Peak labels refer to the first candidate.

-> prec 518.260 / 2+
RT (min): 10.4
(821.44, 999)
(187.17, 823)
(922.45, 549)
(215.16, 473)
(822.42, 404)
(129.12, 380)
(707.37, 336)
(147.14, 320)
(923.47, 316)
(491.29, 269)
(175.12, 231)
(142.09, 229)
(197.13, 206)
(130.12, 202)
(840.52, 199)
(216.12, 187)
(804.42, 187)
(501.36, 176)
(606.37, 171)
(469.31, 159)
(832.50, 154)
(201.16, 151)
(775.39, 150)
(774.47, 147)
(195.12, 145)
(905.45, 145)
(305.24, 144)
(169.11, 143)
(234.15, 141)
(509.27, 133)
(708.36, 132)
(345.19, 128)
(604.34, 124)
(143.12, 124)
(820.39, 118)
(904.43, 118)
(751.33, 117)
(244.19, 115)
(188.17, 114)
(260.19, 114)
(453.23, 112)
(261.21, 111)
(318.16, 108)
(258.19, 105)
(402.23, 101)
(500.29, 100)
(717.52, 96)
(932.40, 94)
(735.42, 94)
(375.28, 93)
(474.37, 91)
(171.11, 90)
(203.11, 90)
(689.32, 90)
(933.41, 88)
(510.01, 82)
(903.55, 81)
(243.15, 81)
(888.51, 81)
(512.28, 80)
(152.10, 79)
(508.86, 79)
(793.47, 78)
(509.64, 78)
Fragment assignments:
mz,ion
147.14,y1 +K
234.15,y2 +S
305.24,y3 +A
491.29,y4 +W
606.37,y5 +D
707.37,y6 +T
821.44,y7 +N
922.45,y8 +T
215.16,b2 +LT
129.12,y1-H2O
689.32,y6-H2O
804.42,y7-NH3
904.43,y8-H2O
905.45,y8-NH3
197.13,b2-H2O
187.17,a2
509.27,parent-H2O++
708.36,y6 iso1
822.42,y7 iso1
923.47,y8 iso1
Leading candidate: LTNTDWASK
Probability: 0.99
Close rivals: nothing close
Formula: C45H70N12O16
Calculated monoisotopic mass: 1034.5033 Da
Explained intensity: 54%
Bond coverage: 8 of 8
Observed mass: 1034.505 Da
Order taken from the database: none

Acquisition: In terms of species, the sample is from Nitrosopumilus maritimus SCM1. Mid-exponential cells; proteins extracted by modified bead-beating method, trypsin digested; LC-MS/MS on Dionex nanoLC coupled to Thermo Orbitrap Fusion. Sample details: strain: SCM1; material: whole cells; medium: trace metal clean medium with 1 mM ammonia. The protease here was trypsin. Recorded on Orbitrap Fusion. Fragments were measured at unit resolution, so match them within 0.5 m/z.